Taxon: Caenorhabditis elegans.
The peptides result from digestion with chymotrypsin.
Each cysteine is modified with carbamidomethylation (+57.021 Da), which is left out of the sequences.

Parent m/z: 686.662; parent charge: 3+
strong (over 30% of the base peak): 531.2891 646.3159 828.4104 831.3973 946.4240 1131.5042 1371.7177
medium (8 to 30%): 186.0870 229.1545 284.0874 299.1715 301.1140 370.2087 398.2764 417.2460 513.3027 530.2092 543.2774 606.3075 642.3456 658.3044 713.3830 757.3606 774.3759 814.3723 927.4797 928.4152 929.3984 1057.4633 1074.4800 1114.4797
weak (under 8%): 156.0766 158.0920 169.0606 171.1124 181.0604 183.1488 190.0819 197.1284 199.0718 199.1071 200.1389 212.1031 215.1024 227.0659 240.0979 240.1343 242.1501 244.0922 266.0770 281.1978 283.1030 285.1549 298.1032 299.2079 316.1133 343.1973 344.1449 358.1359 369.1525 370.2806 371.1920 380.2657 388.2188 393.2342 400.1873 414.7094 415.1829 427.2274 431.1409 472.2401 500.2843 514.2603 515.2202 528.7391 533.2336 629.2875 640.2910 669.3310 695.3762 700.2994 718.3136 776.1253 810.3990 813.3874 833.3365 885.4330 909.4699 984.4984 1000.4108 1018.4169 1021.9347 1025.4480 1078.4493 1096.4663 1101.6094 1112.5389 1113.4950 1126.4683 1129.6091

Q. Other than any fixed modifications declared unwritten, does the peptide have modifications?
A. None to report.

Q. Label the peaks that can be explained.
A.
158.0920	internal-GQ-28
171.1124	b2
186.0870	internal-GQ
215.1024	internal-VD
244.0922	internal-QD
281.1978	b3-18
285.1549	internal-VGQ
298.1032	internal-DEA-18
299.2079	b3
301.1140	internal-GQD
316.1133	internal-DEA
343.1973	internal-KVD
344.1449	internal-VDE
358.1359	internal-QDN
370.2806	a4
380.2657	b4-18
398.2764	b4
414.7094	b8^2+
415.1829	internal-VDEA
417.2460	y3
431.1409	internal-DEAD
472.2401	internal-KVDE
513.3027	b5
514.2603	y4-17
515.2202	internal-DNRE
528.7391	y9-18^2+
531.2891	y4
629.2875	y5-17
642.3456	b6
646.3159	y5
695.3762	b7-18
713.3830	b7
774.3759	y6
810.3990	b8-18
813.3874	y7-18
814.3723	y7-17
828.4104	b8
831.3973	y7
909.4699	b9-18
927.4797	b9
928.4152	y8-18
929.3984	y8-17
946.4240	y8
984.4984	b10
1057.4633	y9-17
1074.4800	y9
1113.4950	y10-18
1114.4797	y10-17
1131.5042	y10

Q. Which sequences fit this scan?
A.
1. GIKVDEADVGQDGQDNREL [confident, 99%]

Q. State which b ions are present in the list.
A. b2, b3, b4, b5, b6, b7, b8, b9 and b10.

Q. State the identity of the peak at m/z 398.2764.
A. You are looking at b4 at m/z 398.2764, which corresponds to the first 4 residues (GIKV), charge 1+.